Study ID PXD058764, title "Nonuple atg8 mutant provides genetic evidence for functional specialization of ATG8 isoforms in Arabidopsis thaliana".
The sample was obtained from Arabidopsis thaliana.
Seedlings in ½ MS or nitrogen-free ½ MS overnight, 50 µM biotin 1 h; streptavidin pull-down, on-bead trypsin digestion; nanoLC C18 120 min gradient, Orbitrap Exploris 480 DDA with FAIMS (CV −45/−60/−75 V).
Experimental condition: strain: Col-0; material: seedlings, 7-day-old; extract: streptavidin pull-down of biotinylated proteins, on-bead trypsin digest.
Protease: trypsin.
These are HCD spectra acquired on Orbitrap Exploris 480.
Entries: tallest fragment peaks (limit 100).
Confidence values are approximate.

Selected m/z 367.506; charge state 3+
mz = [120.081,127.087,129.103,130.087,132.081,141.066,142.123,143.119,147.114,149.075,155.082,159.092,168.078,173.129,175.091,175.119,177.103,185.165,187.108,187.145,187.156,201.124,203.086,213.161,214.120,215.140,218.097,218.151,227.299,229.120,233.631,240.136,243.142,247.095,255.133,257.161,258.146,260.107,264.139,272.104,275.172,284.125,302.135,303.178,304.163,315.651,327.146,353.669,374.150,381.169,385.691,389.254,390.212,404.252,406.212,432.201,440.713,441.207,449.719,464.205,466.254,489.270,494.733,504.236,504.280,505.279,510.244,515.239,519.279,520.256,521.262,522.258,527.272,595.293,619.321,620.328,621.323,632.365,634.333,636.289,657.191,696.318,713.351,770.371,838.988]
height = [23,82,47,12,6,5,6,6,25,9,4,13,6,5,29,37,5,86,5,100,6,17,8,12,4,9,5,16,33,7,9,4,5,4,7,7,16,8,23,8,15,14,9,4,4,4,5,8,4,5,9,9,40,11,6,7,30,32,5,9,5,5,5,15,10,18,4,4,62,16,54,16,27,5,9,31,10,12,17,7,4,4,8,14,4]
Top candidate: AMQGWHSQR
Match probability: 0.99
Modifications: none
Chemical formula: C46H69N17O13S
Calculated monoisotopic mass: 1099.4981 Da
Intensity explained: 23%
Bond coverage: 8 of 8
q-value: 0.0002
Ion assignments: y1 175.119, y2 303.178, y3 390.212, y4 527.272, y4 2+ 264.139, y5 713.351, y6 770.371, y6 2+ 385.691, y7 2+ 449.719, y8 2+ 515.239, b2 203.086, y4-NH3 510.244, y4-H2O 2+ 255.133, y5-NH3 696.318, y7-H2O 2+ 440.713, y7-NH3 2+ 441.207, a2 175.091, int(GWH) 381.169, Imm-W 159.092